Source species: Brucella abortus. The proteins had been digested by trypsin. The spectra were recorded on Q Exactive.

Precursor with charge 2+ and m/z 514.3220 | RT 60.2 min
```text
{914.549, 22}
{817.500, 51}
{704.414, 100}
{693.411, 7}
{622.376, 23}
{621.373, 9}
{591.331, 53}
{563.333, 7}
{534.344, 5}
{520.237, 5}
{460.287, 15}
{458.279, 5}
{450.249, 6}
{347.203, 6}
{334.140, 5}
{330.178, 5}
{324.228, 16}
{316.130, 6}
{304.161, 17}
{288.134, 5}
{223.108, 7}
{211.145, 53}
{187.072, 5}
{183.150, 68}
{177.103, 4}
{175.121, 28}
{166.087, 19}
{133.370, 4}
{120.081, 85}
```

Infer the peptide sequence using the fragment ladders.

Precursor m/z 514.3220, charge 2+, neutral mass 1026.629 Da.

y series, C-terminal end first, starting from the mass of water plus a proton (19.018):
y1 175.121: +156.103 = R
y3 347.203: +172.082 = a gap that could be A + T
y4 460.287: +113.084 = L/I
y5 591.331: +131.044 = M
y6 704.414: +113.083 = L/I
y7 817.500: +113.086 = L/I
y8 914.549: +97.049 = P
Beyond the last y ion, up to the whole peptide (MH+): 113.09 = L/I

b series, N-terminal residue first, counted from a proton (1.007):
b2 211.145: +210.138 = a gap that could be L/I + P
b3 324.228: +113.083 = L/I

Reading, N- to C-terminus: LPLLML(172.082 Da)R (unresolved stretches are given as masses). Read L as L or I.

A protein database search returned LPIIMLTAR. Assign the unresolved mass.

172.082: TA, 172.085 by calculation
Total: 1026.626 Da calculated, 1026.629 Da from the precursor.

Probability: 0.99
Annotated peaks: 175.121 y1; 347.203 y3; 460.287 y4; 591.331 y5; 704.414 y6; 817.500 y7; 914.549 y8; 211.145 b2; 324.228 b3; 330.178 y3-NH3; 183.150 a2